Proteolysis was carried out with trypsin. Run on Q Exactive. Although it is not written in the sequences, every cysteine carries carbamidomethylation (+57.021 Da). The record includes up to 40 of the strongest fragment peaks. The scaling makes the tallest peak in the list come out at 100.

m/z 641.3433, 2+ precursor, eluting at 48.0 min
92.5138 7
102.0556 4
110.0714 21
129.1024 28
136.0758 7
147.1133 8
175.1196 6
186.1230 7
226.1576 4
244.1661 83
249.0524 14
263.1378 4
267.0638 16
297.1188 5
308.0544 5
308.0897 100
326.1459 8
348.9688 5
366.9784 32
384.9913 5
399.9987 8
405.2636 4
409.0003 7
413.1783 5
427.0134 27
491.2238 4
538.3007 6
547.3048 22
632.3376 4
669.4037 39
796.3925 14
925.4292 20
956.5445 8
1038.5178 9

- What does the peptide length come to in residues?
  Residue count: 12.

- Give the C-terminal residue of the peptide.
  The residue is lysine (K).

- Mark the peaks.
  147.1133 [y(1)], 244.1661 [y(2)], 956.5445 [y(9)], 547.3048 [y(10)++], 326.1459 [b(3)], 413.1783 [b(4)], 796.3925 [b(8)], 925.4292 [b(9)], 1038.5178 [b(10)], 129.1024 [y(1)-H2O], 538.3007 [y(10)-H2O++], 632.3376 [prec-H2O++], 102.0556 [imm. E], 110.0714 [imm. H]

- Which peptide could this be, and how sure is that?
  STHSQVGVEIPK
Chance of being right: 0.99
Runners-up: n/a